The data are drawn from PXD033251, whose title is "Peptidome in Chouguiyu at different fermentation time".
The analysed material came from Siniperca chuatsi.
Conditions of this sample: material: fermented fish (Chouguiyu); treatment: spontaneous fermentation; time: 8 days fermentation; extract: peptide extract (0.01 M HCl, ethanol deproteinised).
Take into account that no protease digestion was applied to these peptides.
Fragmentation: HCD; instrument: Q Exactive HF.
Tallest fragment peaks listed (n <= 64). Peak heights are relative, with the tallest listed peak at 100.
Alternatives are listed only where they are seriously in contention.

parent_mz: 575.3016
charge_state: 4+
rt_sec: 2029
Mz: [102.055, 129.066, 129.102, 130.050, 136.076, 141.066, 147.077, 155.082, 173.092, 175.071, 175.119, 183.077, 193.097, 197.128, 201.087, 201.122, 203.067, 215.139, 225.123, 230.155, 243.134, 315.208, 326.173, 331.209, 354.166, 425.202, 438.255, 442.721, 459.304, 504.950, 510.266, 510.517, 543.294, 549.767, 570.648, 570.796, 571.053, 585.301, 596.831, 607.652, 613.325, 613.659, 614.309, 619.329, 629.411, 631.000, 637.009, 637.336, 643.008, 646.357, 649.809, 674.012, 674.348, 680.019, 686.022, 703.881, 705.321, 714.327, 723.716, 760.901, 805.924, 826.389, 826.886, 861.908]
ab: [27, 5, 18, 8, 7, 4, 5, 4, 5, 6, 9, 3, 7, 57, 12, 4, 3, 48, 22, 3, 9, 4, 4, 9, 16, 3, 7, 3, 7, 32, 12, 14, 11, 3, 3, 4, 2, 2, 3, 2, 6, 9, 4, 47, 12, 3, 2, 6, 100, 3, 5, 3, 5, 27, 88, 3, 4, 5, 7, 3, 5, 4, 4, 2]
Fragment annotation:
  175.12 y1
  331.21 y3
  459.30 y4
  230.16 y4++
  629.41 y6
  315.21 y6++
  438.26 y12+++
  504.95 y14+++
  543.29 y15+++
  619.33 y17+++
  643.01 y18+++
  686.02 y19+++
  723.72 y20+++
  243.13 b2
  805.92 y15-NH3++
  225.12 b2-H2O
  354.17 b3-H2O
  425.20 b4-H2O
  826.39 b15-H2O++
  826.89 b15-NH3++
  861.91 b16-H2O++
  102.06 a1
  215.14 a2
  570.80 precursor-H2O++++
  129.07 internal GA
  173.09 internal EA-CO
  183.08 internal EA-H2O
  201.09 internal EA
What it could be:
- ELEAEVDAEQRRGADAVKGVR | 99%
Modified residues: none
Error: +2.1 ppm
Intensity explained: 66%
Backbone bonds with an ion: 11 of 20
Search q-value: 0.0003
Order not shown by the fragments: E5-V6, A8-E9, Q10-D15, A16-V17, G19-V20